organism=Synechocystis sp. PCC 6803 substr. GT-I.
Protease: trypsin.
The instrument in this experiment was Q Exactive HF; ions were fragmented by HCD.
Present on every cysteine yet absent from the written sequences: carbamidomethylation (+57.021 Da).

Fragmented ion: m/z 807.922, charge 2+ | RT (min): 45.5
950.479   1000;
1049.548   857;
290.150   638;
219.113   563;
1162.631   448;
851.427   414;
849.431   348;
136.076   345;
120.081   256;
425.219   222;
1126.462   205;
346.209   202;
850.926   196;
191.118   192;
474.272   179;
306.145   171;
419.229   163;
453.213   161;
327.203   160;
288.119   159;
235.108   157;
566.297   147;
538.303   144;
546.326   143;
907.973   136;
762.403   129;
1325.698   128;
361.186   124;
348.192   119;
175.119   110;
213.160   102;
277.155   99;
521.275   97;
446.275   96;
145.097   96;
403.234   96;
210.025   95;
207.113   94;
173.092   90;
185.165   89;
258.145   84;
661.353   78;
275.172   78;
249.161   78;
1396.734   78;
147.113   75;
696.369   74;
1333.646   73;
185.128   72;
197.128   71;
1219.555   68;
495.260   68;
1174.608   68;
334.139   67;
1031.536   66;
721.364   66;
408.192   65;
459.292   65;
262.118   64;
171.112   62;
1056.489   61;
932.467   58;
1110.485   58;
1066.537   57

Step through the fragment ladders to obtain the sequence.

The precursor ion at m/z 807.922 carries charge 2+, so its neutral mass is 1613.829 Da.

The y series is read from the C-terminus and starts from water plus a proton (19.018):
y1 147.113: +128.095 = K
y2 275.172: +128.059 = Q
y3 346.209: +71.037 = A
y4 459.292: +113.083 = L/I
y5 546.326: +87.034 = S
y6 661.353: +115.027 = D
y7 762.403: +101.050 = T
y8 849.431: +87.028 = S
y9 950.479: +101.048 = T
y10 1049.548: +99.069 = V
y11 1162.631: +113.083 = L/I
y12 1325.698: +163.067 = Y
y13 1396.734: +71.036 = A
Beyond the last y ion, up to the whole peptide (MH+): 218.10 = a gap consistent with A + F

From a start of one proton (1.007), the b ions read from the N-terminal end:
b2 219.113: +218.106 = a gap consistent with A + F
b3 290.150: +71.037 = A
b4 453.213: +163.063 = Y
b5 566.297: +113.084 = L/I

Putting the steps together: (218.106 Da)AYLVTSTDSLAQK. This is not a full sequence. I and L are not distinguished.

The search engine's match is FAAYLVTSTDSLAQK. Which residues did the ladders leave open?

Gap 218.106 -> FA (218.106)
Peptide mass: 1613.830 Da (calculated).

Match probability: 99%
Fragment annotation: [(120.08, "F immonium"), (136.08, "Y immonium"), (147.11, "y1"), (185.13, "internal-LA"), (185.17, "internal-LV-CO"), (191.12, "a2"), (207.11, "internal-AY-CO"), (213.16, "internal-LV"), (219.11, "b2"), (235.11, "internal-AY"), (249.16, "internal-YL-CO"), (258.15, "y2-NH3"), (275.17, "y2"), (277.16, "internal-YL"), (290.15, "b3"), (306.15, "internal-AAY"), (346.21, "y3"), (348.19, "internal-AYL"), (419.23, "internal-AAYL"), (425.22, "y8++"), (453.21, "b4"), (459.29, "y4"), (538.30, "a5"), (546.33, "y5"), (566.30, "b5"), (661.35, "y6"), (762.40, "y7"), (849.43, "y8"), (932.47, "y9-H2O"), (950.48, "y9"), (1031.54, "y10-H2O"), (1049.55, "y10"), (1162.63, "y11"), (1325.70, "y12"), (1396.73, "y13")]